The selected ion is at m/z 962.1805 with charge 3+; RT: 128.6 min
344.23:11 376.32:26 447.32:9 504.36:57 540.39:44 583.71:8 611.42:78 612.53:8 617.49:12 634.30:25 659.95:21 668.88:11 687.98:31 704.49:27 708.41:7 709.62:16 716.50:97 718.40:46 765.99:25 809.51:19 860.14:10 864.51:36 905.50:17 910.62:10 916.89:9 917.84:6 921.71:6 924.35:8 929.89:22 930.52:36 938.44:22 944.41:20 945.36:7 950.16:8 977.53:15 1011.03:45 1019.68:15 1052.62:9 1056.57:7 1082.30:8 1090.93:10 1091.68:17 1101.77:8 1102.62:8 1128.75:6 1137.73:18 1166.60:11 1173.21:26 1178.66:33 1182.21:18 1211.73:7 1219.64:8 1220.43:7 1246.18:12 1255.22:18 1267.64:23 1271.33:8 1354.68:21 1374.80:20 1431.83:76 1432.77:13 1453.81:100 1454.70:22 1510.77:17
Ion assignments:
* 376.32 = y1 +K[+229.1629]
* 447.32 = y2 +A
* 504.36 = y3 +G
* 617.49 = y4 +L
* 704.49 = y5 +S
* 864.51 = y6 +C[+57.0215]
* 977.53 = y7 +L
* 1091.68 = y8 +N
* 1178.66 = y9 +S
* 1374.80 = y11 +PV
* 687.98 = y11²⁺
* 1431.83 = y12 +G
* 716.50 = y12²⁺
* 765.99 = y13²⁺ +V
* 860.14 = y15²⁺ +TS
* 916.89 = y16²⁺ +N
* 1137.73 = y20²⁺
* 1173.21 = y21²⁺ +A
* 1271.33 = y23²⁺ +PV
* 344.23 = b1 +[+229.1629]-N
* 540.39 = b3 +PV
* 611.42 = b4 +A
* 708.41 = b5 +P
* 938.44 = b7 +TE
* 1052.62 = b8 +N
* 1166.60 = b9 +N
* 1267.64 = b10 +T
* 1354.68 = b11 +S
* 1453.81 = b12 +V
* 1510.77 = b13 +G
* 1011.03 = b18²⁺
* 1219.64 = b22²⁺
* 1255.22 = b23²⁺ +A
* 1128.75 = y20-H2O²⁺
* 718.40 = b12-H2O²⁺
* 1082.30 = b19-H2O²⁺
* 1182.21 = b21-H2O²⁺
* 1246.18 = b23-H2O²⁺
* 809.51 = b6 or y14²⁺
* 612.53 = b4+i
* 1432.77 = y12+i
* 1454.70 = b12+i
Proposed peptides:
1. [+229.1629]-NPVAPTENNTSVGPVSNLC[+57.0215]SLGAK[+229.1629] | 0.99
Mods: a TMT 6/10/11-plex tag on the N-terminus, carbamidomethylation on C19 and a TMT 6/10/11-plex tag on K24
Precursor mass error: +1.1 ppm
Intensity explained: 80%
Source protein: RAS guanyl-releasing protein 1 (RASGRP1, O95267)
Position in protein: 597-620
Protein's organism: Homo sapiens
Residues the ladder does not order: P2-V3, T6-E7, P14-V15

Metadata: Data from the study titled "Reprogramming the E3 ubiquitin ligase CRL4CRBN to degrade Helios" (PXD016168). Species: Homo sapiens. Experimental condition: run type: fraction series; strain: Jurkat; material: cells; health: T-cell acute lymphoblastic leukemia cell line; time: 4 hours; tmt channels: vehicle (DMSO) x3, ALV1 1 µM, ALV2 1 µM; fraction: 9. The digest was prepared with trypsin. Which instrument and fragmentation? Orbitrap Fusion Lumos and CID. MS2 resolution: low (0.5 m/z tolerance).